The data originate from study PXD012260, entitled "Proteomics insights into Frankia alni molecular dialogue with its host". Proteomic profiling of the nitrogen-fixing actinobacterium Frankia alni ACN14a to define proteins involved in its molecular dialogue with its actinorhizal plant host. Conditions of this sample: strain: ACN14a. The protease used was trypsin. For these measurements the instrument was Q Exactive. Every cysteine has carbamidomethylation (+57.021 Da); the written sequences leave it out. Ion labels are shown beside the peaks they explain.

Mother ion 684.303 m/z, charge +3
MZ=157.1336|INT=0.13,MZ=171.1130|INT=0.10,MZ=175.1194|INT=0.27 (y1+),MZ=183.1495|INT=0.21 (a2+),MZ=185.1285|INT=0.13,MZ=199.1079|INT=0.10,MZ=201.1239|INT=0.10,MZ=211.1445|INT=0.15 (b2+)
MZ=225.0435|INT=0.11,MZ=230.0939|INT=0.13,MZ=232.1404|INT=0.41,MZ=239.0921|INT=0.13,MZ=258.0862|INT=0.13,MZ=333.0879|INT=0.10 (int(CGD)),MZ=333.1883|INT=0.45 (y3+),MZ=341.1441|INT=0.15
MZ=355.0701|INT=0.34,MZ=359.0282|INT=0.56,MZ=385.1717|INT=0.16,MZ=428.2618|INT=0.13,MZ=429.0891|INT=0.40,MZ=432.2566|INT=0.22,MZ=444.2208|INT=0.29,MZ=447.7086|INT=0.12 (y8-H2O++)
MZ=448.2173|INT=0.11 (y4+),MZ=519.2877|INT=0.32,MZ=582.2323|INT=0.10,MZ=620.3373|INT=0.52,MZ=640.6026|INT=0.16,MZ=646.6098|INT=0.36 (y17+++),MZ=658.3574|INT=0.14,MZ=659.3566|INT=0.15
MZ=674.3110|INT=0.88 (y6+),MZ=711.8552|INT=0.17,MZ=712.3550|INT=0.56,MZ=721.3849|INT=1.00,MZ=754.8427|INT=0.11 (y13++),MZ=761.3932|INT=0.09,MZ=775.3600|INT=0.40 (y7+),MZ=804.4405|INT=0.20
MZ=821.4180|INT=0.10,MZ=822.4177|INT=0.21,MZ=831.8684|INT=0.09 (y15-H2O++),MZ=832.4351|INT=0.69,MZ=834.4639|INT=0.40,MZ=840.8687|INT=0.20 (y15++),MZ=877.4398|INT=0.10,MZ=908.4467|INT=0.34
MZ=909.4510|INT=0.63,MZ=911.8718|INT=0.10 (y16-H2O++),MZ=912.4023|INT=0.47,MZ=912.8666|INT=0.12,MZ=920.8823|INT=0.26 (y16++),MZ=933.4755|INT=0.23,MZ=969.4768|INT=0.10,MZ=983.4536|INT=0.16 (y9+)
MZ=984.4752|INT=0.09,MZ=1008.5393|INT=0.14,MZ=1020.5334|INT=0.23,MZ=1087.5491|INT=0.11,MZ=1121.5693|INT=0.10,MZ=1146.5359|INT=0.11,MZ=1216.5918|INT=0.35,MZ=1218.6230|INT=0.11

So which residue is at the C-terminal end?
Arginine [R].

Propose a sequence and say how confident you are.
1. LPCGDFSQYAHTPEDGTR	99%
Another precursor seems to contribute: IATGRDFAPTGELTTSGVTR (3+, m/z 684.03): 185.13 b2+, 432.26 y4+, 519.29 y5+, 620.34 y6+, 721.38 y7+, 761.39 b7+, 832.44 b8+, 834.46 y8+, 1020.53 y10+, 1087.55 b11+, 1216.59 b12+